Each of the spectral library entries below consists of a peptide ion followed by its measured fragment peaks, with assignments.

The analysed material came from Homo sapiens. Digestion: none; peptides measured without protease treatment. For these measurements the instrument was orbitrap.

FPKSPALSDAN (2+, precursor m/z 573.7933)
	110.071 / 78
	113.071 / 47
	120.081 / 614 "F immonium"
	129.102 / 1000
	130.086 / 264
	131.081 / 71
	133.061 / 424 "y1"
	136.076 / 72
	147.113 / 356
	155.081 / 43
	159.076 / 135
	161.092 / 83
	169.097 / 49
	186.124 / 40
	187.071 / 156 "y2-NH3"
	199.180 / 47
	203.066 / 47
	203.081 / 111
	204.098 / 101 "y2"
	212.103 / 54
	217.134 / 109 "a2"
	226.156 / 100
	227.031 / 50
	231.044 / 98
	242.187 / 56
	245.129 / 77 "b2"
	256.130 / 69 "int(SPA)"
	260.143 / 79
	260.197 / 195
	265.031 / 44
	265.164 / 167
	270.182 / 67
	272.107 / 76
	282.182 / 52 "int(PAL)"
	285.156 / 48
	328.198 / 94
	356.193 / 79
	373.280 / 103
	398.240 / 41
	398.714 / 59
	399.199 / 59
	460.256 / 83 "b4"
	471.238 / 76
	484.240 / 53 "int(PALSD)"
	484.287 / 69
	489.249 / 63
	529.371 / 62
	547.200 / 87
	597.371 / 57
	628.347 / 216 "b6"
	657.429 / 45
	674.328 / 128
	715.377 / 57
	728.416 / 45
	728.466 / 369
	741.430 / 75 "b7"
	755.385 / 60
	773.397 / 144
	826.253 / 80
	856.561 / 171
	886.483 / 60
	943.487 / 59 "b9"
	1179.454 / 65
	1179.559 / 62
Estimated confidence: 99%